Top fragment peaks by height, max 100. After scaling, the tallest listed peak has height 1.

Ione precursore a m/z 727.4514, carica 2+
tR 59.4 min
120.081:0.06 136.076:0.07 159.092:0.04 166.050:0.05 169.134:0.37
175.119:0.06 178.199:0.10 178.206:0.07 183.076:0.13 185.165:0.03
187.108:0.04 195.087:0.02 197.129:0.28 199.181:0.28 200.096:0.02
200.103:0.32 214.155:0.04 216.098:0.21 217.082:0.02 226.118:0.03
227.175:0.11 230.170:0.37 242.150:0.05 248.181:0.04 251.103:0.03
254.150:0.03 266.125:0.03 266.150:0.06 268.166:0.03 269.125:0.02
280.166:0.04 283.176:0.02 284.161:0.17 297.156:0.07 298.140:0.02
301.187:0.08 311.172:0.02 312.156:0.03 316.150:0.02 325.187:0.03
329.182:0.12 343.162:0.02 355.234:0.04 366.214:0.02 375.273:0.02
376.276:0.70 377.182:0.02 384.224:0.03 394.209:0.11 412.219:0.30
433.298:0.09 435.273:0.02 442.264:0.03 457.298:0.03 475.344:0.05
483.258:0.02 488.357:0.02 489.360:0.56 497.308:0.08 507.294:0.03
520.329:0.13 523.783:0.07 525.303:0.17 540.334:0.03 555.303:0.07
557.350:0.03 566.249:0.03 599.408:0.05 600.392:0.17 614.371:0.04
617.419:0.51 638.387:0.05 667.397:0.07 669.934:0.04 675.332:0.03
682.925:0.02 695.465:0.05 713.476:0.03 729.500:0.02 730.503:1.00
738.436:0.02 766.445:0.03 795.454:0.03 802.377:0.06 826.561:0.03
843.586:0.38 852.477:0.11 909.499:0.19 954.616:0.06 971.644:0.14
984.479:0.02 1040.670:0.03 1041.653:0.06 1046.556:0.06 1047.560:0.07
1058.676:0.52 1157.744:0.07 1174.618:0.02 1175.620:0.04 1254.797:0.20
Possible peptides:
1) AQPVSQILQLK(tmt) (confidence 0.99)
Molecular formula: C63[13C]4H117N16[15N]O18
Precursor mass error: +1.1 ppm
Share of listed intensity explained: 74%
Precursor neutral mass: 1452.888 Da
Annotation:
- 376.276: y1
- 489.360: y2
- 617.419: y3
- 730.503: y4
- 843.586: y5
- 971.644: y6
- 1058.676: y7
- 1157.744: y8
- 1254.797: y9
- 200.103: b2
- 297.156: b3
- 483.258: b5
- 599.408: y3-H2O
- 600.392: y3-NH3
- 713.476: y4-NH3
- 826.561: y5-NH3
- 954.616: y6-NH3
- 1040.670: y7-H2O
- 1041.653: y7-NH3
- 682.925: y10-H2O++
- 183.076: b2-NH3
- 169.134: PV-CO internal
- 187.108: VS internal
- 197.129: PV internal
- 199.181: IL-CO internal
- 214.155: QI-CO internal
- 216.098: SQ internal
- 226.118: QP internal
- 227.175: IL internal
- 242.150: QI internal
- 266.150: PVS-H2O internal
- 284.161: PVS internal
- 311.172: SQI-H2O internal
- 325.187: QPV internal
- 329.182: SQI internal
- 355.234: QIL internal
- 412.219: QPVS internal
- 442.264: SQIL internal
- 525.303: PVSQI internal
- 638.387: PVSQIL internal
- 230.170: whole tag

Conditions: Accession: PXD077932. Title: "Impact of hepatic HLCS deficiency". Material from Mus musculus was analysed. Conditions of this sample: run type: fraction series; material: liver; genotype: Hlcs floxed; time: 24 h fasted; tmt mix: eGFP-injected control and iCre-injected Hlcs liver knockout; fraction: 5. The digest was prepared with trypsin. Acquisition: HCD on Orbitrap Fusion Lumos.